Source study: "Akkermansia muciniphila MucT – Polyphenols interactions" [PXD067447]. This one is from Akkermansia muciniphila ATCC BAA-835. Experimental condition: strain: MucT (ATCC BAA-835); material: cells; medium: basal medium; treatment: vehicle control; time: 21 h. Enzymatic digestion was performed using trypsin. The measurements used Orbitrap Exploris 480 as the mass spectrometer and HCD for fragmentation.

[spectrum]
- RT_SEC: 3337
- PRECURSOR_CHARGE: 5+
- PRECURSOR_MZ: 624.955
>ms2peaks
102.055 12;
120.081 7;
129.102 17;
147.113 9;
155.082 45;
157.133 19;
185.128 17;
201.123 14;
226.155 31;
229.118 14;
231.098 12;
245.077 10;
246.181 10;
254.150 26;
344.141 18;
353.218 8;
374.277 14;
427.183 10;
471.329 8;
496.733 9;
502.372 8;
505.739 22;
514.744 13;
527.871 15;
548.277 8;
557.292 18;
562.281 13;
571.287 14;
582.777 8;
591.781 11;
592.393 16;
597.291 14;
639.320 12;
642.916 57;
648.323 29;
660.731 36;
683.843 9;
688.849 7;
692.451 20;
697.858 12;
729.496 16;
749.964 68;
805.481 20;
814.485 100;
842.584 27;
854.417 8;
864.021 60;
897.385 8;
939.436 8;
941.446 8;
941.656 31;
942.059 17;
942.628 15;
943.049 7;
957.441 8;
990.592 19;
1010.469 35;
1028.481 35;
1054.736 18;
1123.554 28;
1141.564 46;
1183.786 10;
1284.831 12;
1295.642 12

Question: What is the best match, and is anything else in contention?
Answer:
1. IAGAQHEFSSLPGVVEDVTEIVLNLKKVK | very strong

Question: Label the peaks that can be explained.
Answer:
* 147.11 = y1
* 246.18 = y2
* 374.28 = y3
* 502.37 = y4
* 729.50 = y6
* 842.58 = y7
* 941.66 = y8
* 471.33 = y8^2+
* 1054.74 = y9
* 527.87 = y9^2+
* 1183.79 = y10
* 592.39 = y10^2+
* 1284.83 = y11
* 642.92 = y11^2+
* 692.45 = y12^2+
* 749.96 = y13^2+
* 814.49 = y14^2+
* 864.02 = y15^2+
* 942.06 = y17^2+
* 990.59 = y18^2+
* 660.73 = y18^3+
* 185.13 = b2
* 854.42 = b8
* 941.45 = b9
* 1028.48 = b10
* 514.74 = b10^2+
* 1141.56 = b11
* 571.29 = b11^2+
* 1295.64 = b13
* 648.32 = b13^2+
* 697.86 = b14^2+
* 129.10 = y1-18
* 1010.47 = b10-18
* 505.74 = b10-18^2+
* 1123.55 = b11-18
* 562.28 = b11-18^2+
* 639.32 = b13-18^2+
* 688.85 = b14-18^2+
* 157.13 = a2
* 155.08 = internal PG
* 201.12 = internal SL
* 229.12 = internal VE
* 231.10 = internal TE
* 245.08 = internal ED
* 254.15 = internal PGV
* 353.22 = internal PGVV
* 597.29 = internal PGVVED
* 102.06 = imm(E)
* 120.08 = imm(F)

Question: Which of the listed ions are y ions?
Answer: y1, y2, y3, y4, y6, y7, y8, y9, y10, y11, y12, y13, y14, y15, y17 and y18.

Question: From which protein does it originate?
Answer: DNA-directed RNA polymerase subunit alpha (rpoA, B2UL53), residues 75 to 103.

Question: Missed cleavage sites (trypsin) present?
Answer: The missed-cleavage count is 2, with no cut after K26 and K27.